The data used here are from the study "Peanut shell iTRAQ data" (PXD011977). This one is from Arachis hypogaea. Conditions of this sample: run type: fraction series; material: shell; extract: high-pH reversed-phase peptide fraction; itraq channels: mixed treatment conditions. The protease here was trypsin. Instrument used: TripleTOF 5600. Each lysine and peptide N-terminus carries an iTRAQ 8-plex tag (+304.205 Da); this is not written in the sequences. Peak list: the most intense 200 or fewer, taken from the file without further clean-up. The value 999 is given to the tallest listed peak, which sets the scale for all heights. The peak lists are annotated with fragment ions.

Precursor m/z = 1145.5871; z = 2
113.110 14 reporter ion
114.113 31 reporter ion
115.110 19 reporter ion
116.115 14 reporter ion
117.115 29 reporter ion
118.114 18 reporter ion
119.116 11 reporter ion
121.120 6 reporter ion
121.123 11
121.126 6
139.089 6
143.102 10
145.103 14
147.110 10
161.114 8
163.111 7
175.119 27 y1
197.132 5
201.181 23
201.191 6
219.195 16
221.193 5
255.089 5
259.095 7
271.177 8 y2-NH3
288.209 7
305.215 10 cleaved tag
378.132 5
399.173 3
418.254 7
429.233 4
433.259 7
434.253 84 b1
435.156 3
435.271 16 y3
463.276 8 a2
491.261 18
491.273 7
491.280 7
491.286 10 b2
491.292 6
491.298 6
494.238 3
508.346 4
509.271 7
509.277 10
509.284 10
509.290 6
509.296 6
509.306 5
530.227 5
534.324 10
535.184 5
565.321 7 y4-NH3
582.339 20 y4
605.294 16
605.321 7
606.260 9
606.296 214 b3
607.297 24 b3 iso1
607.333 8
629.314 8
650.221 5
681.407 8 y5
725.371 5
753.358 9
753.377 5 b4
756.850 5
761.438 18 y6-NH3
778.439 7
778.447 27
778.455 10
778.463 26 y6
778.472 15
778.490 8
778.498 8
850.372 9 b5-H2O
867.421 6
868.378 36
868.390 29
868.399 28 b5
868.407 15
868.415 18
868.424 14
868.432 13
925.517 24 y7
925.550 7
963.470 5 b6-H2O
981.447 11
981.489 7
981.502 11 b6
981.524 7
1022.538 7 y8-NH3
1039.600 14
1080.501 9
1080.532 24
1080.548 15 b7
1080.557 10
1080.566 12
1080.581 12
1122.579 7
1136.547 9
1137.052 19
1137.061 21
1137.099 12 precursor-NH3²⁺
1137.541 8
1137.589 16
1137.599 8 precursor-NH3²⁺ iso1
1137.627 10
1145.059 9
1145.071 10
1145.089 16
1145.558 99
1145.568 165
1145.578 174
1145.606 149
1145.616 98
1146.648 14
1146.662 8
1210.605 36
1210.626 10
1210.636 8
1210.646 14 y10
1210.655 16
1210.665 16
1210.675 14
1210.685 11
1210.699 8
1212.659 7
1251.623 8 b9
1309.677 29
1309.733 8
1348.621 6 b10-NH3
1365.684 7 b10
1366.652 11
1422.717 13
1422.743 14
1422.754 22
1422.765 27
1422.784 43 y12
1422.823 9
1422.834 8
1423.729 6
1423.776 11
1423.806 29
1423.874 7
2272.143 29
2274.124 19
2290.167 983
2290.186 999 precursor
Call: EGN(deam)FDLVGNNFPVFFIR
Confidence: 0.98
Mods: deamidation on N3 | Chemical formula: C101[13C]7H156N25[15N]O29 | Calculated mass: 2289.1737 Da | Cleavages seen: 14 of 16 | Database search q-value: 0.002 | Protein's organism: Arachis hypogaea | Neutral mass: 2289.160 Da